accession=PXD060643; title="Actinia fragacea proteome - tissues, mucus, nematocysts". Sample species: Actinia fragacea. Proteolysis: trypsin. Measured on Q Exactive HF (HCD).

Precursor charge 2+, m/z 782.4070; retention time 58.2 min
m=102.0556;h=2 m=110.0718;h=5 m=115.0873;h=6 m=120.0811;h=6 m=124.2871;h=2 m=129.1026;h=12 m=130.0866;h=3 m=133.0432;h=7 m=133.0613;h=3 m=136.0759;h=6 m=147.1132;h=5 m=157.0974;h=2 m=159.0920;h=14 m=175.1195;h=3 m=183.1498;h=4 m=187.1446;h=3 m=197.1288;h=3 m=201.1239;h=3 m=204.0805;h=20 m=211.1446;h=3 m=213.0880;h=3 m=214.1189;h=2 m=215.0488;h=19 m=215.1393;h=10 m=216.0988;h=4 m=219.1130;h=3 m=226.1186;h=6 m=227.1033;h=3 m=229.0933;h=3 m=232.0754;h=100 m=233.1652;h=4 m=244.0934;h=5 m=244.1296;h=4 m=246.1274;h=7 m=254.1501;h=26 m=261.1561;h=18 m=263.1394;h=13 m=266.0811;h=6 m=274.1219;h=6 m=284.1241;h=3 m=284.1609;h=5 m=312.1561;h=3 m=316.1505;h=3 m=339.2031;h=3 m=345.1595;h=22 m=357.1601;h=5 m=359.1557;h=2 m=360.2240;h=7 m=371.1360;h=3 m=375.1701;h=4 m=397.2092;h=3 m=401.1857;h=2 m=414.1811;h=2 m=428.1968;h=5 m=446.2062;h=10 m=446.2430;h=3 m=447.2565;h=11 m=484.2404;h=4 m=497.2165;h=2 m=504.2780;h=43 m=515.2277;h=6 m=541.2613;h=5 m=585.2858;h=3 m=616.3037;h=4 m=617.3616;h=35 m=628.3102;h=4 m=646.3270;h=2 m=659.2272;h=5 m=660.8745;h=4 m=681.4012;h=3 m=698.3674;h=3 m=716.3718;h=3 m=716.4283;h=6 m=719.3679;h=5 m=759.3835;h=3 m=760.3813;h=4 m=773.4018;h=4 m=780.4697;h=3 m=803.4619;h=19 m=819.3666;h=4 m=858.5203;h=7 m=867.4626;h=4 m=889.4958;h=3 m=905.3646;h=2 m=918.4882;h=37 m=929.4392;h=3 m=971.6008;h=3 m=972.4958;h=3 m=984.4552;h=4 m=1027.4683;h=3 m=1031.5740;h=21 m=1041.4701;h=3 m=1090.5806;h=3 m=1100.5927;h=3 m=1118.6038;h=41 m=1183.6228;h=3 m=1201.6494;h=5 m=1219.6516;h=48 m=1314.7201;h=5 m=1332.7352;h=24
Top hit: AC(cam)LTSLDSVIGSVNK (confidence 99%)
PTMs: carbamidomethylation on C2 | Bonds covered: 13 of 14 | From protein: Uncharacterized protein LOC116290545 (LOC116290545, A0A6P8HCU3) | Position in protein: 316-330 | Order not fixed by the main ion series: A1-C2
What each peak is:
232.0754 → b2
1219.6516 → y12
504.2780 → y5
1118.6038 → y11
918.4882 → y9
617.3616 → y6
1332.7352 → y13
345.1595 → b3
1031.5740 → y10
204.0805 → a2
803.4619 → y8
261.1561 → y2
129.1026 → y1-H2O
447.2565 → y4
215.1393 → int LT
446.2062 → b4
360.2240 → y3
246.1274 → int C(cam)L-CO
133.0432 → C(cam) immonium
515.2277 → b5-H2O
274.1219 → int C(cam)L
716.4283 → y7
147.1132 → y1
1201.6494 → y12-H2O
1314.7201 → y13-H2O
357.1601 → int C(cam)LT-H2O
428.1968 → b4-H2O
375.1701 → int C(cam)LT
628.3102 → b6-H2O
244.1296 → y2-NH3
773.4018 → p-H2O++
201.1239 → int SL
187.1446 → int LT-CO
316.1505 → int SLD
197.1288 → int LT-H2O
1100.5927 → y11-H2O
929.4392 → b9-H2O
130.0866 → y1-NH3
646.3270 → b6
214.1189 → int VN